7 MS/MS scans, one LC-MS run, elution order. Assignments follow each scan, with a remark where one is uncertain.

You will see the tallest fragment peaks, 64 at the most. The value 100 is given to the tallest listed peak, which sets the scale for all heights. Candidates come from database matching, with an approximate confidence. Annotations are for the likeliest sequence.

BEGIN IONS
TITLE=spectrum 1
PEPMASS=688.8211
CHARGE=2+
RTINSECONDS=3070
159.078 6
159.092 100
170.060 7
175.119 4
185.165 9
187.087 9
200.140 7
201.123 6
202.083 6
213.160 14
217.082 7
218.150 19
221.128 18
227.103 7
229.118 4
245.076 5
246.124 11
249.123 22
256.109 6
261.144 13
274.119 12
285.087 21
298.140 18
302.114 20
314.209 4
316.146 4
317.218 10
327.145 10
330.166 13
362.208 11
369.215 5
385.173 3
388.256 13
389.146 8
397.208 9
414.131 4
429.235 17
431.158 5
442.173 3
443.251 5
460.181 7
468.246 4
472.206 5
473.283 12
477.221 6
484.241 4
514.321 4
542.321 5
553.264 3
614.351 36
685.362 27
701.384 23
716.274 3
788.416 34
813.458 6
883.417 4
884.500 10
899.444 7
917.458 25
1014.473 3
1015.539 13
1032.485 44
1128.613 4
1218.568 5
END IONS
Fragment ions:
- y2+ +AK, 218.150
- y3+ +V, 317.218
- y4+ +A, 388.256
- y6+ +PE, 614.351
- y7+ +S, 701.384
- y8+ +S, 788.416
- y9+ +E, 917.458
- y10+ +D, 1032.485
- y11+ +W, 1218.568
- b2+ +AS, 159.078
- b4+ +WD, 460.181
- y2-H2O+, 200.140
- y2-NH3+, 201.123
- y9-H2O+, 899.444
- y10-H2O+, 1014.473
- b3-H2O+, 327.145
- b4-H2O+, 442.173
- int. ES, 217.082
- int. PE, 227.103
- int. DE, 245.076
- int. SW-CO, 246.124
- int. SW-H2O, 256.109
- int. SW, 274.119
- int. PEA, 298.140
- int. WD, 302.114
- int. SPEA, 385.173
- int. SWD, 389.146
- int. PEAV, 397.208
- int. WDE, 431.158
- int. PEAVA, 468.246
- immonium W, 159.092
Candidate: ASWDESSPEAVAK
ID confidence: 0.99
Calculated monoisotopic mass: 1375.6256 Da; Explained intensity: 61%; Bonds covered: 9 of 12; Neutral mass: 1375.628 Da

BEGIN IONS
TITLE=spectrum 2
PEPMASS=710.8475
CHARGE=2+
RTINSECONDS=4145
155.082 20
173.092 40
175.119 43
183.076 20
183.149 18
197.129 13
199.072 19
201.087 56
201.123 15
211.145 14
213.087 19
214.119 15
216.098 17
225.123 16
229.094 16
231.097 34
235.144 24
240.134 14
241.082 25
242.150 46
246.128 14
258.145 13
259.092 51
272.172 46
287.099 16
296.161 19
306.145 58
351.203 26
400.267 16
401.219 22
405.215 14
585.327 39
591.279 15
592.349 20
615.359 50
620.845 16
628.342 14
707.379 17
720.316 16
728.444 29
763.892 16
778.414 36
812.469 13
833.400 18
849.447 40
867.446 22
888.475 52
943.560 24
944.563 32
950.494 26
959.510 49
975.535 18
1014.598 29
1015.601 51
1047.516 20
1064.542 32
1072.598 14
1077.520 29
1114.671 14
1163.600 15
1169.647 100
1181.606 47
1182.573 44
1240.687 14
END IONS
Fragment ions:
- y3+ +GFK, 351.203
- y5+ +LQ, 592.349
- y6+ +D, 707.379
- y7+ +A, 778.414
- y8+ +A, 849.447
- y9+ +T, 950.494
- y10+ +N, 1064.542
- y11+ +V, 1163.600
- y10-NH3+, 1047.516
- b2-NH3+, 241.082
Candidate: QEVNTAADLQGFK
ID confidence: 0.90
Calculated monoisotopic mass: 1419.6994 Da; Explained intensity: 15%; Bonds covered: 8 of 12; Neutral mass: 1419.680 Da

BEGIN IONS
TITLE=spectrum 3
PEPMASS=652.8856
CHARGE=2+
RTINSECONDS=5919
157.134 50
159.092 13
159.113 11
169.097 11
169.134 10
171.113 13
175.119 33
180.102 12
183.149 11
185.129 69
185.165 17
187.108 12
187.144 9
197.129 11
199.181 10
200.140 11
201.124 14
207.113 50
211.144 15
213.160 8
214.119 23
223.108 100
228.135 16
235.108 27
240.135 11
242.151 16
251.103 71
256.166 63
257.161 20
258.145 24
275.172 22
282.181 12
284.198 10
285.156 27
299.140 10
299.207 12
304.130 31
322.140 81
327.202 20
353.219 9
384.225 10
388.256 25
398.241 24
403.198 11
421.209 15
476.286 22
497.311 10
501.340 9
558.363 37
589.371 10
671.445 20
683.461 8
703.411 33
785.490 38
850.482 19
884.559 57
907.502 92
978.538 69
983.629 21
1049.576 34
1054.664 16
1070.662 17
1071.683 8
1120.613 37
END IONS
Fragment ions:
- y2+ +QK, 275.172
- y3+ +I, 388.256
- y4+ +L, 501.340
- y5+ +G, 558.363
- y6+ +L, 671.445
- y7+ +N, 785.490
- y8+ +V, 884.559
- y9+ +V, 983.629
- y10+ +S, 1070.662
- b2+ +AY, 235.108
- b3+ +S, 322.140
- b4+ +V, 421.209
- y2-H2O+, 257.161
- y2-NH3+, 258.145
- b3-H2O+, 304.130
- b4-H2O+, 403.198
- a2+, 207.113
- int. LGL, 284.198
- int. NLG, 285.156
- int. VNL, 327.202
- int. VNLG, 384.225
- int. NLGL, 398.241
Candidate: AYSVVNLGLIQK
ID confidence: 0.99
Calculated monoisotopic mass: 1303.7500 Da; Explained intensity: 36%; Bonds covered: 9 of 11; Neutral mass: 1303.757 Da

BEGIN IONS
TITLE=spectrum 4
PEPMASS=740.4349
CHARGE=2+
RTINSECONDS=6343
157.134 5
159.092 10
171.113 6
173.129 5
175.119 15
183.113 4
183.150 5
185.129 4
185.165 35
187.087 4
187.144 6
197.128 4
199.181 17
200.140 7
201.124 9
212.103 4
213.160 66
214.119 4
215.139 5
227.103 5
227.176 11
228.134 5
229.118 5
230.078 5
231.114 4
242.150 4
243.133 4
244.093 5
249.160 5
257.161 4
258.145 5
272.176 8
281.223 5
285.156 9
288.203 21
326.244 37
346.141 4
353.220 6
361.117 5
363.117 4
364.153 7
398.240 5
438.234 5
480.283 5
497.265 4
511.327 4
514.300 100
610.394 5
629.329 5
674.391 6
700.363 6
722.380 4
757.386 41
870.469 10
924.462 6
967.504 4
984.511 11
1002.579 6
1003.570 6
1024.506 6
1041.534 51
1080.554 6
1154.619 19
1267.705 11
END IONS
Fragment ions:
- y1+ +R, 175.119
- y2+ +I, 288.203
- y4+ +PE, 514.300
- y5+ +D, 629.329
- y6+ +A, 700.363
- y7+ +G, 757.386
- y8+ +L, 870.469
- y9+ +N, 984.511
- y10+ +G, 1041.534
- y11+ +I, 1154.619
- y12+ +L, 1267.705
- b2+ +VI, 213.160
- b3+ +L, 326.244
- b6+ +IGN, 610.394
- y10-NH3+, 1024.506
- a2+, 185.165
- int. IG, 171.113
- int. IL-CO, 199.181
- int. NL-CO, 200.140
- int. EI-CO, 215.139
- int. PE, 227.103
- int. IL, 227.176
- int. NL, 228.134
- int. LGA, 242.150
- int. EI, 243.133
- int. GAD, 244.093
- int. IGN, 285.156
- int. LIGN, 398.240
Candidate: VILIGNLGADPEIR
ID confidence: 0.99
Calculated monoisotopic mass: 1478.8457 Da; Explained intensity: 74%; Bonds covered: 11 of 13; Neutral mass: 1478.855 Da

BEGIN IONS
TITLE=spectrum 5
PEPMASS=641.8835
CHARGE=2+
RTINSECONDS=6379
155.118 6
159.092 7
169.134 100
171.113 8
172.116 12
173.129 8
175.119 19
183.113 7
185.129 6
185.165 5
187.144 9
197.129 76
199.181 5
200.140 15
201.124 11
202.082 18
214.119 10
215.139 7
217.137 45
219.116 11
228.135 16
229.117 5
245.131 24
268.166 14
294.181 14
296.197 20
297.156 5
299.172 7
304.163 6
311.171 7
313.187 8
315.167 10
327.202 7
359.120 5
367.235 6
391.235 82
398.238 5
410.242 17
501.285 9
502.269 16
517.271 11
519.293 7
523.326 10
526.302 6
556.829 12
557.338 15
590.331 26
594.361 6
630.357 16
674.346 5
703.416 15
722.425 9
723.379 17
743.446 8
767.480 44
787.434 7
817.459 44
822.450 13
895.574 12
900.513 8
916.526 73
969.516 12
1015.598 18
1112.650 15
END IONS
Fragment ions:
- y2+ +FK, 294.181
- y3+ +P, 391.235
- y4+ +Q, 519.293
- y5+ +A, 590.331
- y6+ +I, 703.416
- y7+ +N, 817.459
- y8+ +V, 916.526
- y9+ +V, 1015.598
- y10+ +P, 1112.650
- y10++, 556.829
- b2+ +GL, 171.113
- b3+ +P, 268.166
- b4+ +V, 367.235
- y4-H2O+, 501.285
- y4-NH3+, 502.269
- int. PVV, 296.197
- int. AQP, 297.156
- int. NIA, 299.172
- int. VVN, 313.187
- int. VNI, 327.202
- int. VNIA, 398.238
- int. PVVN, 410.242
- int. PVVNI, 523.326
- int. PVVNIA, 594.361
Candidate: GLPVVNIAQPFK
ID confidence: 0.99
Calculated monoisotopic mass: 1281.7445 Da; Explained intensity: 41%; Bonds covered: 9 of 11; Neutral mass: 1281.752 Da

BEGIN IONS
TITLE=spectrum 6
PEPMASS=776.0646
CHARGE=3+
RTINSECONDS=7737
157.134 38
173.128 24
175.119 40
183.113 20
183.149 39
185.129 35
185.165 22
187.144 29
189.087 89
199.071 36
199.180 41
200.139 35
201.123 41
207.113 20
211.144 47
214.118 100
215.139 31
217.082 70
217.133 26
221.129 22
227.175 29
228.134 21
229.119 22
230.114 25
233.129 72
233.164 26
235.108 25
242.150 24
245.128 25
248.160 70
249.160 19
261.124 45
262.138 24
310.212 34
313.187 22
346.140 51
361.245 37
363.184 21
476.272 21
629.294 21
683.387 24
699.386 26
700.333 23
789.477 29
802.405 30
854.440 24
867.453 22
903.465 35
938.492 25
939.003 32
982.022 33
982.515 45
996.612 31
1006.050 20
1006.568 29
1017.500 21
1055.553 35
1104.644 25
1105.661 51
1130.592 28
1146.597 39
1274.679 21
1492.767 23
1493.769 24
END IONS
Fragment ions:
- y2+ +TK, 248.160
- y3+ +I, 361.245
- y11+, 1146.597
- y12+ +K, 1274.679
- y14+ +SM, 1492.767
- y16++ +IQ, 867.453
- y18++ +AA, 938.492
- y19++ +S, 982.022
- y20++ +F, 1055.553
- b2+ +DT, 217.082
- y15-NH3++, 802.405
- b2-H2O+, 199.071
- b3-H2O+, 346.140
- a2+, 189.087
- int. SAA, 230.114
- int. AIQ, 313.187
- y19++ iso1, 982.515
- y14+ iso1, 1493.769
Candidate: DTFSAAIQSMKDDGSLNALITK
ID confidence: 0.90
Calculated monoisotopic mass: 2325.1522 Da; Explained intensity: 33%; Bonds covered: 9 of 21; Neutral mass: 2325.172 Da

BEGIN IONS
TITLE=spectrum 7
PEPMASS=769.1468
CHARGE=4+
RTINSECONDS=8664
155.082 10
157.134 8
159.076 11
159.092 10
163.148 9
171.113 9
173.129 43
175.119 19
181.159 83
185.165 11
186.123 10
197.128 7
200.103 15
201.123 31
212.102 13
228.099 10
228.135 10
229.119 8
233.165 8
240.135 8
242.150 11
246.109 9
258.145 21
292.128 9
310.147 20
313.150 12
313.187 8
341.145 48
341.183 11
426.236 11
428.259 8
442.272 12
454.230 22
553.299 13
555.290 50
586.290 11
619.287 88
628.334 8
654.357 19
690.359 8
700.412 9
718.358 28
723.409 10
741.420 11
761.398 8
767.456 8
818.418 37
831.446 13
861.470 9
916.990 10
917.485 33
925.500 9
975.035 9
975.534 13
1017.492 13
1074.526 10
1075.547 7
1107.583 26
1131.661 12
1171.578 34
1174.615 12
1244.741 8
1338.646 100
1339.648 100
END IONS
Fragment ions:
- y1+ +R, 175.119
- y5+, 619.287
- y5++, 310.147
- y6+ +V, 718.358
- y7+ +I, 831.446
- y10+ +GGE, 1074.526
- y11+ +P, 1171.578
- y11++, 586.290
- b2+ +TV, 201.123
- b3+ +G, 258.145
- b5+ +LA, 442.272
- b7+ +AD, 628.334
- b8+ +L, 741.420
- y5-CH4SO+, 555.290
- y6-CH4SO+, 654.357
- y11-CH4SO+, 1107.583
- b3-H2O+, 240.135
- b8-H2O+, 723.409
- a2+, 173.129
- int. PGG, 212.102
- int. GLA, 242.150
- int. AQL, 313.187
- int. PGGE, 341.145
- int. PGGEI, 454.230
- int. PGGEIV, 553.299
Candidate: TVGLAADLLQSM(ox)GMSVAQLPGGEIVPAM(ox)ER
ID confidence: 0.50
Also possible: TVGLAADLLQSMGM(ox)SVAQLPGGEIVPAM(ox)ER (0.40)
Neutral mass: 3072.558 Da

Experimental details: The proteins were cleaved with trypsin. Mass spectrometer: Q Exactive.